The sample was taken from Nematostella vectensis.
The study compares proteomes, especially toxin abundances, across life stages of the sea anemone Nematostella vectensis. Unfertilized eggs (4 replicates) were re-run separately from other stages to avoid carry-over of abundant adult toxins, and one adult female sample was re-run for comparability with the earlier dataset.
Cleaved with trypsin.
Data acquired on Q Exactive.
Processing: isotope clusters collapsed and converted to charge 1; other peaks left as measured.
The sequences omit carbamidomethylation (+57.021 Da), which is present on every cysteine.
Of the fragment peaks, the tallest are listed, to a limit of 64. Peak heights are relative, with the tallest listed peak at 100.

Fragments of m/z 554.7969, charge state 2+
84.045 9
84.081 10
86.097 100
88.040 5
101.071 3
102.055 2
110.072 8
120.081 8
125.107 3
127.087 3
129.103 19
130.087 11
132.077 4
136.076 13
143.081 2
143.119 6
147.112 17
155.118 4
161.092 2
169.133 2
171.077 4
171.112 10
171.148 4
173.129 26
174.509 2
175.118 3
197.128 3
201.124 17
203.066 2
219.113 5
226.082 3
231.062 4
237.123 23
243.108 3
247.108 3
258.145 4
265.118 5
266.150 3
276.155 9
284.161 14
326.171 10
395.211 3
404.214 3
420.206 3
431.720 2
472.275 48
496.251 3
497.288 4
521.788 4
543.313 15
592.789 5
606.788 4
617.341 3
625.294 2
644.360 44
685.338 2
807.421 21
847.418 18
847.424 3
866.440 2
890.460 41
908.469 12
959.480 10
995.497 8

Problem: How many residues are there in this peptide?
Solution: It has 10 residues.

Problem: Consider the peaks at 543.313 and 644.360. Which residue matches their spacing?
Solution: The two peaks differ by 101.047; this matches threonine (T), residue mass 101.048.

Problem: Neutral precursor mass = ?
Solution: From (m/z − 1.00728) × 2 we get 1107.579 Da.

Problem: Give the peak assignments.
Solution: y1 +K 147.112; y2 +E 276.155; y4 +PV 472.275; y5 +A 543.313; y6 +T 644.360; y7 +Y 807.421; y7 2+ 404.214; y8 +T 908.469; y9 +S 995.497; b2 +LS 201.124; y1-H2O 129.103; y1-NH3 130.087; y2-H2O 258.145; y7-H2O 2+ 395.211; y8-H2O 890.460; b3-H2O 284.161; a2 173.129; int. PV-CO 169.133; int. PV 197.128; int. TY-CO 237.123; int. TY-H2O 247.108; int. TY 265.118; int. PVE 326.171; E-H2O immonium 84.045; K-NH3 immonium 84.081; L/I immonium 86.097; E immonium 102.055; Y immonium 136.076

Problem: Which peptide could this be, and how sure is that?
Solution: LSTYTAPVEK
Certainty: 99%

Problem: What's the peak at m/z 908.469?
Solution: At m/z 908.469 the ion is y8, which denotes the last 8 residues (TYTAPVEK), charge 1+.

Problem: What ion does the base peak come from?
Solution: The peak at m/z 86.097 is L/I immonium: the immonium ion of leucine or isoleucine.

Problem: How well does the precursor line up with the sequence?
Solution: That is an error of -1.8 ppm, since the calculated m/z is 554.7979.